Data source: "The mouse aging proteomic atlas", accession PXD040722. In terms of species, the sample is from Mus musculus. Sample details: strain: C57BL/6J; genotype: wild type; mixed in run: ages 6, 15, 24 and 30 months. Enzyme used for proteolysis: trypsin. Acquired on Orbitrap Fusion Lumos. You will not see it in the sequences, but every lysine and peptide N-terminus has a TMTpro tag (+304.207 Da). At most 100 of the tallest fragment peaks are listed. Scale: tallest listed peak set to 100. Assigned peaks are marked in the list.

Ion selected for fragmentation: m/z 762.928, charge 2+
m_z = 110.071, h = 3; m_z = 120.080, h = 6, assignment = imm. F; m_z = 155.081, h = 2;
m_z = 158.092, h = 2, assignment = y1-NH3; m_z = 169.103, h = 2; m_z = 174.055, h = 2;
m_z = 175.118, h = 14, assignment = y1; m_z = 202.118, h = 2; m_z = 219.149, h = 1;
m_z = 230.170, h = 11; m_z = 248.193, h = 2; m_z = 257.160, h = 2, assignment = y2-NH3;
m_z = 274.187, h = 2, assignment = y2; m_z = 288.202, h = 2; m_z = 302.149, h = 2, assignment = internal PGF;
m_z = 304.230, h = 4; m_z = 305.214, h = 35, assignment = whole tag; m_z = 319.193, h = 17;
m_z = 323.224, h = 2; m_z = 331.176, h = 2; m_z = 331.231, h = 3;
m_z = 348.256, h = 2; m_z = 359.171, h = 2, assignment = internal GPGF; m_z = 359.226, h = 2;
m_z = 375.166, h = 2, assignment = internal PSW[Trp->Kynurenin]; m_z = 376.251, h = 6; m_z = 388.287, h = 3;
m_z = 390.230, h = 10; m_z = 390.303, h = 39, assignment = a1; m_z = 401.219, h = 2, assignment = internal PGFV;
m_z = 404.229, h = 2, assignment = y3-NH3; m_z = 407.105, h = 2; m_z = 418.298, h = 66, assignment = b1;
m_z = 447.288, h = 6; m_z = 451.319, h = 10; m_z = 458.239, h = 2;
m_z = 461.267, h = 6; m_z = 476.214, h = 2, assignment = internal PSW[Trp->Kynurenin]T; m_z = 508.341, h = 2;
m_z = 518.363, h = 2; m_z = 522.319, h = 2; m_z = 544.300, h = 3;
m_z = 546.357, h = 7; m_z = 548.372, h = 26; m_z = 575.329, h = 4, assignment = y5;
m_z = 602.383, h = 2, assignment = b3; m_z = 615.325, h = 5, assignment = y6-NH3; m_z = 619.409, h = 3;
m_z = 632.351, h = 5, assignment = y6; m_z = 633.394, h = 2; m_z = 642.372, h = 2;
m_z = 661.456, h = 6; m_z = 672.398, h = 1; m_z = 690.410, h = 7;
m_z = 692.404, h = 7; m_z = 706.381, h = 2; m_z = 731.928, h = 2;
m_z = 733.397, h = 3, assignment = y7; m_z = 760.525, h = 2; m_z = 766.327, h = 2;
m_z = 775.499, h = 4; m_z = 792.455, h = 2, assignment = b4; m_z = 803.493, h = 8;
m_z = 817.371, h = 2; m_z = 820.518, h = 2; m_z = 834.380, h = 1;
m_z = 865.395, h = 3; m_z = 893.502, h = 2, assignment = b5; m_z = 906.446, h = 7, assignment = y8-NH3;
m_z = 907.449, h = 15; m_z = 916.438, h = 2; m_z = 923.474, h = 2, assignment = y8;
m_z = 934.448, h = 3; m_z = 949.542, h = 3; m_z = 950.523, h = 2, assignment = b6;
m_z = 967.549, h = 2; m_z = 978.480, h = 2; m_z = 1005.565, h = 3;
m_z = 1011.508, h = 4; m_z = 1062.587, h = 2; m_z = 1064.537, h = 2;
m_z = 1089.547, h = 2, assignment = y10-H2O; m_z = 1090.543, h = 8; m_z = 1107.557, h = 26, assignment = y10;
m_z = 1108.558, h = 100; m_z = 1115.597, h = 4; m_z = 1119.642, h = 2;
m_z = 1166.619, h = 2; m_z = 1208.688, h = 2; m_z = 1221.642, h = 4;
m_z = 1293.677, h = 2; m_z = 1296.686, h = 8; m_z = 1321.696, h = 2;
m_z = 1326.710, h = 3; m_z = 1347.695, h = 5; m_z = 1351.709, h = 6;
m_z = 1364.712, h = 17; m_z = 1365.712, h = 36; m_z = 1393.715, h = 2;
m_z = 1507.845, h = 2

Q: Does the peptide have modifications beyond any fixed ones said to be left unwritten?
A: The answer is yes: oxidation to kynurenine on W4.

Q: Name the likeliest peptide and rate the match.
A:
  IPSW[Trp->Kynurenin]TGPGFVR 90%

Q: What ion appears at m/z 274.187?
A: Peak at m/z 274.187, assigned y2: the last 2 residues (VR), charge 1+.

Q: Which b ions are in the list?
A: b1, b3, b4, b5 and b6.